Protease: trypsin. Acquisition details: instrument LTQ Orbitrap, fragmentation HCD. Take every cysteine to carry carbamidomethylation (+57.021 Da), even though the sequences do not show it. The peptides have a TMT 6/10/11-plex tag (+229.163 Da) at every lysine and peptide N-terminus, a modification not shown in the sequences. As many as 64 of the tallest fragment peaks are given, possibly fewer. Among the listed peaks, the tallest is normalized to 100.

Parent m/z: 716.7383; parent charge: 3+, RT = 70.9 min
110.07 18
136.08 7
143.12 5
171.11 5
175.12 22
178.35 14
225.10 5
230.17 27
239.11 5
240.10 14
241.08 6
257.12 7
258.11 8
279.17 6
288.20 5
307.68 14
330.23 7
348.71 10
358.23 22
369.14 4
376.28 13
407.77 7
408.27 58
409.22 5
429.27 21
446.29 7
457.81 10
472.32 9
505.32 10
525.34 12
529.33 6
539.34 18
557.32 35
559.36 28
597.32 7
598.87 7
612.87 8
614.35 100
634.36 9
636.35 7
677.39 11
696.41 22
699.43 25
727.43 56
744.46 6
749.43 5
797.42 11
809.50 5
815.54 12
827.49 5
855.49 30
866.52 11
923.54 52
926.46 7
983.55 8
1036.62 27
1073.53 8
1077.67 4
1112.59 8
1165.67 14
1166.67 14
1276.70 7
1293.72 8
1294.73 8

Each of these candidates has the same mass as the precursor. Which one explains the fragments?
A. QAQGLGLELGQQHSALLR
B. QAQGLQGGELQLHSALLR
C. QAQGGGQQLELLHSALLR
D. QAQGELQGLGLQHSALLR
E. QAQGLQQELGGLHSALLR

E (QAQGLQQELGGLHSALLR). b and y ions matched to peaks: 11 for A, 14 for B, 11 for C, 10 for D and 20 for E.

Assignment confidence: near certain, 99%
Labelled peaks:
b4 614.35
b5 727.43
y9 923.54
b3 557.32
b6 855.49
y5 559.36
intact tag 230.17
y10 1036.62
a5 699.43
y6 696.41
b1 358.23
y1 175.12
b2 429.27
immonium H 110.07
y11 isotope 1166.67
y11 1165.67
internal-QE-H2O 240.10
y8 866.52
y6++ 348.71
y4 472.32
y12 isotope 1294.73
b7 983.55
b8 1112.59
y12 1293.72
internal-QE 258.11
y12-NH3 1276.70
b4-NH3 597.32
internal-QQ 257.12
a1 330.23
a3 529.33
internal-GL-CO 143.12
internal-HS 225.10
a6 827.49
internal-LHSA 409.22
y2 288.20
internal-GL 171.11
y7 809.50